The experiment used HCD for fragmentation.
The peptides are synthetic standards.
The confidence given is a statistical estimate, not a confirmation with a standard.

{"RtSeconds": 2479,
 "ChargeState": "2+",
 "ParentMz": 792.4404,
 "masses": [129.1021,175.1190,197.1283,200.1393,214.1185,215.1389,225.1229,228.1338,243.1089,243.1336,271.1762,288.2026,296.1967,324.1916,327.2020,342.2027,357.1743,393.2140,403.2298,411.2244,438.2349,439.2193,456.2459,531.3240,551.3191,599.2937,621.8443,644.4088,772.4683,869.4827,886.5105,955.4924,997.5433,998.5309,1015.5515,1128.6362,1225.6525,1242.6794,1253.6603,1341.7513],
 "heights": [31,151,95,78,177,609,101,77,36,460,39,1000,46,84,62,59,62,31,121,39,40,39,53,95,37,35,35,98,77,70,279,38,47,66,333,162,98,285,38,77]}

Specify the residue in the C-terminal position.
It is arginine (R).

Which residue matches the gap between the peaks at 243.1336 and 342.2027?
That is a gap of 99.0691, so it matches valine (V) (residue mass 99.0684).

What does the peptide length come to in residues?
It contains 13 residues.

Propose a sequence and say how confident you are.
- ELVNLENQIKDLR (99%)

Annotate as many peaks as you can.
- y1, 175.1190
- internal-NL-CO, 200.1393
- internal-VN, 214.1185
- a2, 215.1389
- b2-H2O, 225.1229
- internal-NL, 228.1338
- internal-NQ, 243.1089
- b2, 243.1336
- y2-NH3, 271.1762
- y2, 288.2026
- b3-H2O, 324.1916
- internal-LVN, 327.2020
- b3, 342.2027
- internal-NLE, 357.1743
- y3, 403.2298
- b4-H2O, 438.2349
- b4-NH3, 439.2193
- b4, 456.2459
- y4, 531.3240
- b5-H2O, 551.3191
- y10^2, 621.8443
- y5, 644.4088
- y6, 772.4683
- y7-NH3, 869.4827
- y7, 886.5105
- y8-H2O, 997.5433
- y8-NH3, 998.5309
- y8, 1015.5515
- y9, 1128.6362
- y10-NH3, 1225.6525
- y10, 1242.6794
- y11, 1341.7513

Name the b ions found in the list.
b2, b3 and b4.

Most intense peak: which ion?
m/z 288.2026 is due to y2, that is, the last 2 residues (LR), charge 1+.

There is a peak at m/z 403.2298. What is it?
Peak m/z 403.2298 -> y3: the last 3 residues (DLR), charge 1+.